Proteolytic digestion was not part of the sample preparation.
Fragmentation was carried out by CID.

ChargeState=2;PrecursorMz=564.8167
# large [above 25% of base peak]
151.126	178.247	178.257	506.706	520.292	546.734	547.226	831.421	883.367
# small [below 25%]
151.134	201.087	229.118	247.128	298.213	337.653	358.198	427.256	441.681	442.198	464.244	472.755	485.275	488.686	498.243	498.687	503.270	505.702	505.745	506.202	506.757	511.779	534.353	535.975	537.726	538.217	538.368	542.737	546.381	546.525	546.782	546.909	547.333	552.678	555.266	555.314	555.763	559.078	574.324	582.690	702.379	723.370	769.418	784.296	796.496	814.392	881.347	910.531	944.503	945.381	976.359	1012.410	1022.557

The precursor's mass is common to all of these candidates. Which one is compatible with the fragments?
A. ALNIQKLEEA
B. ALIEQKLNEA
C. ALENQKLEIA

B (ALIEQKLNEA). A count of matched b and y ions gives 4 for A, 11 for B and 3 for C.

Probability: 0.99
Peak identities: 574.32 = y5; 702.38 = y6; 831.42 = y7; 944.50 = y8; 472.76 = y8++; 298.21 = b3; 427.26 = b4; 555.31 = b5; 796.50 = b7; 910.53 = b8; 520.29 = b9++; 201.09 = y2-H2O; 814.39 = y7-NH3; 464.24 = y8-NH3++; 1022.56 = b9-NH3; 511.78 = b9-NH3++; 485.28 = internal KLNE